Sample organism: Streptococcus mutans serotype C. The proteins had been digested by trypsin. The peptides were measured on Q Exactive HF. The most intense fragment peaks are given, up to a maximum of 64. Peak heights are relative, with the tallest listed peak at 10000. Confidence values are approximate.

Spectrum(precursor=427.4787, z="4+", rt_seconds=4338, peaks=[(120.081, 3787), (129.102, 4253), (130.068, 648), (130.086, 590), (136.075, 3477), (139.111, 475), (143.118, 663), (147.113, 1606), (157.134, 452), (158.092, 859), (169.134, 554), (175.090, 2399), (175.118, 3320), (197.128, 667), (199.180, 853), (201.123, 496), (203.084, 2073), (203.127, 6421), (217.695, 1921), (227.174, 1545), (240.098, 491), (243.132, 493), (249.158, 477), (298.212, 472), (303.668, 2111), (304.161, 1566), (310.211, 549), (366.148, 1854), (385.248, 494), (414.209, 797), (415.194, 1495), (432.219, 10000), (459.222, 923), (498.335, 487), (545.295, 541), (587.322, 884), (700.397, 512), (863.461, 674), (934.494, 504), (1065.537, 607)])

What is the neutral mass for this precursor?
The expression (m/z − 1.00728) × 4 evaluates to 1705.886 Da.

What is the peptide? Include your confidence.
  MAYLKPVFDPIQER, 0.99

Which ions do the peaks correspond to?
432.219: y_3
120.081: immonium F
136.075: immonium Y
175.118: y_1
175.090: a_2
203.084: b_2
366.148: b_3
304.161: y_2
415.194: y_3-NH3
459.222: internal PVFD
158.092: y_1-NH3
414.209: y_3-H2O
197.128: internal PV
1065.537: b_9
169.134: internal PV-CO

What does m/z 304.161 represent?
The identity of the m/z 304.161 peak is y_2: the last 2 residues (ER), charge 1+.

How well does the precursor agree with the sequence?
Error -0.3 ppm vs. calculated m/z 427.4788.